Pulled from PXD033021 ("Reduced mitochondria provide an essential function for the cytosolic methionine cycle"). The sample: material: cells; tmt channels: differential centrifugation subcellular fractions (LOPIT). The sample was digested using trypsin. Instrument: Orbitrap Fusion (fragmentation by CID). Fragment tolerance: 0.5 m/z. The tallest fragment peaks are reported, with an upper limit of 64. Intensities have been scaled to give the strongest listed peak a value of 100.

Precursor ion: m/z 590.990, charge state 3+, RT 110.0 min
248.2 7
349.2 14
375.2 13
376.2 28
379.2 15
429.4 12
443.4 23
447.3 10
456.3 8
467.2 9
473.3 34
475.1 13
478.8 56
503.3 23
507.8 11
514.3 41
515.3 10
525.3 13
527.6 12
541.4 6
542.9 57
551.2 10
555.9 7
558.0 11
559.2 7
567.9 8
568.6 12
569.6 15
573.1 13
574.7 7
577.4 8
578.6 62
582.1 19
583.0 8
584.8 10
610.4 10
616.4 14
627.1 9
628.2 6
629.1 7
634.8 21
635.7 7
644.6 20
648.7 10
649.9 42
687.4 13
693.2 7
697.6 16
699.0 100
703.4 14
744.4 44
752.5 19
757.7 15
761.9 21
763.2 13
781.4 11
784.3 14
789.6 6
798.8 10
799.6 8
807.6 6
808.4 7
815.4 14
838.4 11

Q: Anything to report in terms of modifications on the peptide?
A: Yes, a TMT 6/10/11-plex tag on the N-terminus.

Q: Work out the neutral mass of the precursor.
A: By the relation M = (m/z − 1.00728) × 3, M is 1769.948 Da.

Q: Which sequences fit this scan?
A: [TMT6plex]-VGELEQAAGALQEAR (prob. 99%)

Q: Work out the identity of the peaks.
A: 375.2 y3; 478.8 b7^2; 503.3 y4; 507.8 y10^2; 514.3 b8^2; 542.9 b9^2; 578.6 b10^2; 610.4 b4-18; 616.4 y5; 634.8 b11^2; 687.4 y6; 693.2 y13^2; 699.0 b12^2; 744.4 y7; 815.4 y8

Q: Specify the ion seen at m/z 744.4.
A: That's y7 at m/z 744.4, in other words the last 7 residues (GALQEAR), charge 1+.

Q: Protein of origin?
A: Kinesin family member 7 (PAPYR_1906, A0ABQ8UW36), residues 1105 to 1119.